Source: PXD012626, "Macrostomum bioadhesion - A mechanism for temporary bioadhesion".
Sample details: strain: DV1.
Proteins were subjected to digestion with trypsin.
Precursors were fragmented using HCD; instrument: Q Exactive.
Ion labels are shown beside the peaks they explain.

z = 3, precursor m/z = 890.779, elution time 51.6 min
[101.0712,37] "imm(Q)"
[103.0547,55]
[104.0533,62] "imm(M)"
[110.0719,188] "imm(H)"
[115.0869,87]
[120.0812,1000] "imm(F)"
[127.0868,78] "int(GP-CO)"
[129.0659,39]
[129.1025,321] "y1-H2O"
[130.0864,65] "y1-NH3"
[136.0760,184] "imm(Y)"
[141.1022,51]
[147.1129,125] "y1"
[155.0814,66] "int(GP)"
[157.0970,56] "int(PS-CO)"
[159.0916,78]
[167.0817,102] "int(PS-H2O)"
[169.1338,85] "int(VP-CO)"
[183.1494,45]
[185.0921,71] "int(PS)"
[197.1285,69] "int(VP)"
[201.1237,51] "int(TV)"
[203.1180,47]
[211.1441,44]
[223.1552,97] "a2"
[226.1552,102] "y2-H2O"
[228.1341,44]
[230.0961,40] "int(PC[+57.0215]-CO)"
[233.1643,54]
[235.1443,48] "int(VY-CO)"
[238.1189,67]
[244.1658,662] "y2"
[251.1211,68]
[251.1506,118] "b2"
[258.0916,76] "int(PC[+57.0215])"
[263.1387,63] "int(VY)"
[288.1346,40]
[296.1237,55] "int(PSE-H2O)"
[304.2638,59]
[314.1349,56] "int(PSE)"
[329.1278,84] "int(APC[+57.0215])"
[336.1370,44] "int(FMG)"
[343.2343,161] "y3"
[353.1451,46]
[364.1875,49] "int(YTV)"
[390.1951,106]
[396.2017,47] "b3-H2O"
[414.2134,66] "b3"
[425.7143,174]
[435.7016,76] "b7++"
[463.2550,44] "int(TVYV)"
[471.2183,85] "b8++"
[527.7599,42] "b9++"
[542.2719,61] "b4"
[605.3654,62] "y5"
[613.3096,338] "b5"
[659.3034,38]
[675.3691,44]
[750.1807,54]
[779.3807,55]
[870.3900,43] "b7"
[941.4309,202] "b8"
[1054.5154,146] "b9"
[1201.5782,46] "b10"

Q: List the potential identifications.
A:
  HLYQAPC[+57.0215]ALFMGPSEYTVYVVPK (very high)

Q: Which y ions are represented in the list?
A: y1, y2, y3 and y5.

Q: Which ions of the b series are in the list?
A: b2, b3, b4, b5, b7, b8, b9 and b10.

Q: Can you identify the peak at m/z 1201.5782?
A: Assignment for m/z 1201.5782: b10, i.e. the first 10 residues (HLYQAPCALF), charge 1+.